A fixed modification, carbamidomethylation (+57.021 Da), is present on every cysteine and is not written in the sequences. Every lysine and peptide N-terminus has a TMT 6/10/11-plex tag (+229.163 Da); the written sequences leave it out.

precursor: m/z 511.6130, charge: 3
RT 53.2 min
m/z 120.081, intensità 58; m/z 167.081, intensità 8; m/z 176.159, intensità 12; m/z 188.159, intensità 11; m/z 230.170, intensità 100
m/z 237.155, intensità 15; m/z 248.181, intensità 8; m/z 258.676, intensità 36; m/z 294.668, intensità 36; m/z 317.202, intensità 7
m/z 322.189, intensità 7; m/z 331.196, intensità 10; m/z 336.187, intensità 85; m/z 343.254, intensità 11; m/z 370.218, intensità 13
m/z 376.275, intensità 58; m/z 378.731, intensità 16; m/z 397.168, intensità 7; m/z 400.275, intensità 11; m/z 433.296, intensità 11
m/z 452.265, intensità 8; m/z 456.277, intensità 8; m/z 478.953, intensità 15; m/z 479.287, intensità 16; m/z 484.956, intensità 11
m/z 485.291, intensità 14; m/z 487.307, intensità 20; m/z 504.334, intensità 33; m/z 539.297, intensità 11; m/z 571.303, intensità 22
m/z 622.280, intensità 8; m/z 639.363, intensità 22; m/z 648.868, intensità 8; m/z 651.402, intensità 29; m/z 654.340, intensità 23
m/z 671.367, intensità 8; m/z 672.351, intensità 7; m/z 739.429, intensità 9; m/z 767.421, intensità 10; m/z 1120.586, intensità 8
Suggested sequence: SRDT[+79.9663]IFQK
Reliability: 99%
Modifications: phosphorylation on T4 | Mass error: +0.4 ppm | Matched intensity: 63% | Bonds covered: 6 of 7 | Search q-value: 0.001 | Protein: Protein kinase C delta type (PRKCD, Q05655) | Measured neutral mass: 1531.817 Da | Termini: one end was not made by the enzyme
Marked peaks: [(230.170, "cleaved tag"), (336.187, "b4-98^2+"), (120.081, "imm. F"), (376.275, "y1"), (294.668, "b3^2+"), (504.334, "y2"), (651.402, "y3"), (571.303, "b3-17"), (487.307, "y2-17"), (479.287, "p-98^3+ 13C"), (478.953, "p-98^3+"), (237.155, "b2^2+"), (456.277, "b2-17"), (671.367, "b4-98"), (317.202, "b1")]

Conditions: Organism of origin: Homo sapiens. Recorded for this sample: material: biliary tract cancer cells; strain: KKU-213; time: 30 min; extract: Fe(III)-IMAC phosphopeptide enrichment. Peptides were produced with trypsin as the protease. Instrument: Q Exactive.